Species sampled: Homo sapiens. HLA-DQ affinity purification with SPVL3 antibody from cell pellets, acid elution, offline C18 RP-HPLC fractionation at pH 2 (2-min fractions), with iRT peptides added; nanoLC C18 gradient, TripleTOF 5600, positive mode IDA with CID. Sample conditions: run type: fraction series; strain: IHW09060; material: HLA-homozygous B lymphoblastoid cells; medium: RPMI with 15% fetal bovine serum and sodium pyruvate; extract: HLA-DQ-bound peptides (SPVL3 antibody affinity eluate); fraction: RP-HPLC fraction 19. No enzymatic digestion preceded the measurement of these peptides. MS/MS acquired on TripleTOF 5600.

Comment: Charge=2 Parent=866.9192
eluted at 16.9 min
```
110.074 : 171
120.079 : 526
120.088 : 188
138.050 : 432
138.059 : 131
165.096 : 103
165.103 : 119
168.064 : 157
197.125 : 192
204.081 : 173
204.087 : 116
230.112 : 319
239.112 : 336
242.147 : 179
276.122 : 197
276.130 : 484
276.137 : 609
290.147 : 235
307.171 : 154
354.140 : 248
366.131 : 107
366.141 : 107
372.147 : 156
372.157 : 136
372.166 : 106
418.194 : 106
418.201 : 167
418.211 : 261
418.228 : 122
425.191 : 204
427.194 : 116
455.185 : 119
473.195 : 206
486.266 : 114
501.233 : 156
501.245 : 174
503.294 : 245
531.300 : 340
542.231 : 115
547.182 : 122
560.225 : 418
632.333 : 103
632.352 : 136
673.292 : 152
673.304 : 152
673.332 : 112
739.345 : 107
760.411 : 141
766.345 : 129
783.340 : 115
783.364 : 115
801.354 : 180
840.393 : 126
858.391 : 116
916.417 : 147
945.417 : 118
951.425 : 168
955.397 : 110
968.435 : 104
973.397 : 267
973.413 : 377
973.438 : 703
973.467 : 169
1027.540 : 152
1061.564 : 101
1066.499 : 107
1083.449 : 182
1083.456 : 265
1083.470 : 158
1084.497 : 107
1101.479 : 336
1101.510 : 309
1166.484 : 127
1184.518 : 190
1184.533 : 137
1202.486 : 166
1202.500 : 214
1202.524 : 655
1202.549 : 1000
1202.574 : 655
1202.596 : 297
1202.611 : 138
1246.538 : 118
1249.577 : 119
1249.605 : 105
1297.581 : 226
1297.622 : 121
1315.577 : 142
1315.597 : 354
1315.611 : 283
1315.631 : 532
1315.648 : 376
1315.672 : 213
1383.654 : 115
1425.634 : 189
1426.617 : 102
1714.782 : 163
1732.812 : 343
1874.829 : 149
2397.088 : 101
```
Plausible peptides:
1. AAFQLTQGDQLSTHTD, probability 99%
PTMs: none | Formula: C73H113N21O28 | Monoisotopic mass: 1731.8064 Da | Precursor error: +10.1 ppm | Share of listed intensity explained: 32% | Cleavages seen: 11 of 15 | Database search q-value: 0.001 | Measured neutral mass: 1731.824 Da
Ions assigned:
372.15 → y_3
473.20 → y_4
560.23 → y_5
673.30 → y_6
801.35 → y_7
916.42 → y_8
973.41 → y_9
1101.48 → y_10
1202.52 → y_11
1315.61 → y_12
290.15 → b_3
418.21 → b_4
531.30 → b_5
632.33 → b_6
760.41 → b_7
354.14 → y_3-H2O
455.19 → y_4-H2O
542.23 → y_5-H2O
783.36 → y_7-H2O
955.40 → y_9-H2O
1083.47 → y_10-H2O
1184.52 → y_11-H2O
1297.62 → y_12-H2O
1425.63 → y_13-H2O
1426.62 → y_13-NH3
503.29 → a_5
858.39 → precursor-NH3++
1732.81 → precursor
427.19 → internal STHT
110.07 → imm H
120.08 → imm F